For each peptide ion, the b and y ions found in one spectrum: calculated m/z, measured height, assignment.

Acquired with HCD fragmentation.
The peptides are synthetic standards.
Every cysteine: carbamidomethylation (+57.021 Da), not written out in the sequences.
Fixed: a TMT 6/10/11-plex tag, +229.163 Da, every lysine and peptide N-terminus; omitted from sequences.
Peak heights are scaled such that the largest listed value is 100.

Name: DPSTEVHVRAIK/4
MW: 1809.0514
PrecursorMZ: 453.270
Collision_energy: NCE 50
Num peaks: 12
345.20 100 b1
358.75 2 y4^2
376.28 15 y1
408.29 5 y5^2
442.25 11 b2
476.82 3 y6^2
489.36 6 y2
526.35 2 y7^2
529.28 10 b3
560.40 8 y3
630.33 4 b4
759.37 2 b5

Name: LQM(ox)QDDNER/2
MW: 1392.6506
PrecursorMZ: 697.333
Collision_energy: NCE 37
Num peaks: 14
175.12 59 y1
304.16 5 y2
343.25 48 b1
418.20 100 y3
471.31 46 b2
533.23 63 y4
618.35 6 b3
648.26 7 y5
746.41 4 b4
776.32 12 y6
861.43 9 b5
976.46 7 b6
1051.41 3 y8
1090.50 4 b7

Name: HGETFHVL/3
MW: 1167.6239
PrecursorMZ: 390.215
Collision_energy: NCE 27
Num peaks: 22
132.10 21 y1
184.12 52 b1^2
184.62 7 y3^2
212.63 10 b2^2
231.17 28 y2
277.15 27 b3^2
308.68 2 y5^2
327.67 32 b4^2
367.23 26 b1
368.23 15 y3
401.21 16 b5^2
401.71 5 y7^2
424.25 14 b2
469.74 100 b6^2
515.30 6 y4
519.27 3 b7^2
553.29 14 b3
616.35 9 y5
654.34 39 b4
745.39 1 y6
801.41 99 b5
802.41 36 y7

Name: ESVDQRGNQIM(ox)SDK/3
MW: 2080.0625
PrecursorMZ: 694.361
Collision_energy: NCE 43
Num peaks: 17
359.21 39 b1
376.28 87 y1
446.24 26 b2
472.75 7 b6^2
491.30 22 y2
501.26 2 b7^2
545.31 23 b3
558.29 7 b8^2
578.33 24 y3
622.32 11 b9^2
660.34 100 b4
678.86 5 b10^2
711.37 3 y10^2
725.37 3 y4
788.40 9 b5
1001.52 2 b7
1115.56 2 b8

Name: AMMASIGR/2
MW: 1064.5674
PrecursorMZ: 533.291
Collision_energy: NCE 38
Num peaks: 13
175.12 100 y1
232.14 10 y2
301.21 63 b1
317.67 4 y6^2
345.22 7 y3
432.26 39 y4
503.29 13 y5
563.29 31 b3
634.33 61 y6
721.36 81 b5
765.37 29 y7
834.44 11 b6
891.46 20 b7

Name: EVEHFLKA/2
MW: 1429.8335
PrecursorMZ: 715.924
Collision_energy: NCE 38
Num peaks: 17
359.21 91 b1
362.70 5 b4^2
422.77 4 y5^2
436.23 3 b5^2
447.31 71 y2
458.28 48 b2
536.82 5 y7^2
560.40 62 y3
587.32 100 b3
671.40 60 b7^2
707.47 79 y4
724.38 80 b4
844.52 55 y5
871.45 56 b5
973.57 33 y6
984.54 42 b6
1072.64 22 y7

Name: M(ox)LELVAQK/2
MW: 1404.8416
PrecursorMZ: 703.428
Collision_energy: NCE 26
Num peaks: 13
376.28 84 y1
377.21 44 b1
490.29 21 b2
504.33 44 y2
575.37 100 y3
619.33 48 b3
674.44 62 y4
732.42 37 b4
787.52 60 y5
831.48 50 b5
902.52 29 b6
916.57 41 y6
1029.65 54 y7

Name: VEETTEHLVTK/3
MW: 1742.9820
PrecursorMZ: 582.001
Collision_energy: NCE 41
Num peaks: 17
329.24 16 b1
376.28 58 y1
413.77 2 y5^2
458.28 23 b2
477.32 88 y2
528.26 21 b7^2
576.39 87 y3
584.81 3 b8^2
587.32 34 b3
634.34 2 b9^2
684.86 2 b10^2
688.37 29 b4
689.48 38 y4
789.42 35 b5
826.53 5 y5
918.46 100 b6
1055.52 5 b7

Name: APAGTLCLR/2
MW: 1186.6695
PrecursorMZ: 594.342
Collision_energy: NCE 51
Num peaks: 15
175.12 96 y1
281.16 7 y4^2
288.20 17 y2
301.21 100 b1
398.26 8 b2
448.23 9 y3
469.30 20 b3
526.32 42 b4
561.32 6 y4
627.37 35 b5
662.37 2 y5
719.39 4 y6
740.45 4 b6
790.42 7 y7
887.48 9 y8

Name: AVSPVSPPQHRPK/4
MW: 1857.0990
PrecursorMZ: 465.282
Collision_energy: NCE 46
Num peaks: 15
301.21 35 b1
376.28 9 y1
383.75 5 y4^2
400.28 48 b2
447.78 4 y5^2
473.33 37 y2
487.31 100 b3
496.30 25 y6^2
544.83 15 y7^2
588.35 10 y8^2
683.43 6 b5
766.49 3 y4
770.46 2 b6
894.55 3 y5
991.60 11 y6